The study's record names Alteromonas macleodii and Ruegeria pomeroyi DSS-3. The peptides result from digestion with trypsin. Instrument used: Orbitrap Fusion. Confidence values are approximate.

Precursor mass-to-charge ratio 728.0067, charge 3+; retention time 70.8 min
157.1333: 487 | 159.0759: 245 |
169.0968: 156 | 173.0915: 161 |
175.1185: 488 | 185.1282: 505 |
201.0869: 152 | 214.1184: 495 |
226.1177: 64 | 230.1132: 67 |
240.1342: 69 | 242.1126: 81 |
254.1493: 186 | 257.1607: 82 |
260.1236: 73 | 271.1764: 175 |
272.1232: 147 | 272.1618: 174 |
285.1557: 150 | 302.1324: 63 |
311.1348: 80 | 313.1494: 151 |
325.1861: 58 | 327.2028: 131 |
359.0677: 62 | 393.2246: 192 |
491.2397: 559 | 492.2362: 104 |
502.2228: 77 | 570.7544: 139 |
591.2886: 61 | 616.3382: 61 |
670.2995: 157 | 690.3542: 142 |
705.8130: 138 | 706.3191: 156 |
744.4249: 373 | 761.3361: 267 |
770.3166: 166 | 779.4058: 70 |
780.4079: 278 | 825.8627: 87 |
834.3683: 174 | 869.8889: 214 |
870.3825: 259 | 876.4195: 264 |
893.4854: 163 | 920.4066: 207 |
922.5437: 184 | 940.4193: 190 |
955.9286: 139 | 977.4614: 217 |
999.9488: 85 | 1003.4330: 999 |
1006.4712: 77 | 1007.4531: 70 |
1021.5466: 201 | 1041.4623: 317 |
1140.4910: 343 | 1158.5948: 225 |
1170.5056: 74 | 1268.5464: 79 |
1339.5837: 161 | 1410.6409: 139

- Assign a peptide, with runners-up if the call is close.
  LASATAEQAAQHPNWDMGQR
Chance of being right: 0.99

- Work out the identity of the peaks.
  1003.4330 = y8; 491.2397 = y4; 185.1282 = b2; 175.1185 = y1; 157.1333 = a2; 1140.4910 = y9; 761.3361 = y13-17^2; 159.0759 = internal-AS; 869.8889 = y15^2; 920.4066 = y16^2; 940.4193 = b18^2; 254.1493 = b3-18; 272.1618 = b3; 834.3683 = y14^2; 1339.5837 = y11; 173.0915 = internal-AT; 670.2995 = y11^2; 706.3191 = y12^2 iso1; 201.0869 = internal-AE; 570.7544 = y9^2; 1410.6409 = y12; 955.9286 = y17^2; 705.8130 = y12^2; 825.8627 = y14-17^2; 242.1126 = internal-SAT-18; 1268.5464 = y10; 502.2228 = y8^2; 260.1236 = internal-SAT; 230.1132 = internal-ASA; 302.1324 = internal-TAE; 325.1861 = b4-18